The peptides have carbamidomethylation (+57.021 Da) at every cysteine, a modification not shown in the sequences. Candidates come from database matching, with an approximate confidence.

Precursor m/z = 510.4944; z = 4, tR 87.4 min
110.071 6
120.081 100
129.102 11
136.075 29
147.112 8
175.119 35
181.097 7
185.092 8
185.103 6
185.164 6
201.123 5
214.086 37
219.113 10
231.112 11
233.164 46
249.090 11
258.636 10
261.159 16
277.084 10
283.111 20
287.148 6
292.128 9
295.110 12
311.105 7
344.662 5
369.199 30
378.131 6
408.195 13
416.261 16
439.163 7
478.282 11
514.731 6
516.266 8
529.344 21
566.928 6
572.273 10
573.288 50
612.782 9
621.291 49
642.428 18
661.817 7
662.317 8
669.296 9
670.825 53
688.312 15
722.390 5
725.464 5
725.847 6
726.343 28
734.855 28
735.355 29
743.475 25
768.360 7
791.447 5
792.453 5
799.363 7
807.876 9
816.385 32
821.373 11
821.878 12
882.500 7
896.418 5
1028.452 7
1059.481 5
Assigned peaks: 175.119 y1 +R | 369.199 y3 +GH | 185.103 y3++ | 516.266 y4 +F | 258.636 y4++ | 573.288 y5 +G | 287.148 y5++ | 688.312 y6 +N(deam) | 344.662 y6++ | 1028.452 y9 +PNE | 514.731 y9++ | 621.291 y11++ +GR | 670.825 y12++ +V | 734.855 y13++ +Q | 816.385 y14++ +Y | 261.159 b2 +LF | 408.195 b3 +M(ox) | 612.782 y11-NH3++ | 661.817 y12-H2O++ | 662.317 y12-NH3++ | 725.847 y13-H2O++ | 726.343 y13-NH3++ | 807.876 y14-NH3++ | 233.164 a2 | 283.111 internal-M(ox)Y-CO | 292.128 internal-YQ | 295.110 internal-FM(ox) | 311.105 internal-M(ox)Y | 439.163 internal-M(ox)YQ | 110.071 imm(H) | 120.081 imm(F) | 136.075 imm(Y) | 735.355 y13++ 13C
Suggested sequence: LFM(ox)YQVGRPNEN(deam)GFGHR
P(correct): 99%
Modifications: oxidation on M3 and deamidation on N12; Elemental formula: C90H131N27O26S; Theoretical neutral mass: 2037.9479 Da; Residues whose order the peaks leave open: L1-F2, G7-R8, P9-E11, G15-H16

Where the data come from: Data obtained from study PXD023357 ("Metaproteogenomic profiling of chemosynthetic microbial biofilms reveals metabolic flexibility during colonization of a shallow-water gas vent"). Recorded for this sample: organism: microbial mat metagenome (Epsilon- and Gammaproteobacteria); material: filamentous microbial biofilm; setting: shallow-water marine gas vent, about 3 m depth; extract: total protein, Laemmli buffer and urea, in-gel trypsin digest; method: label-free nanoLC-MS/MS, C18, Q Exactive HF, data-dependent acquisition. The protein sample was treated with trypsin for digestion.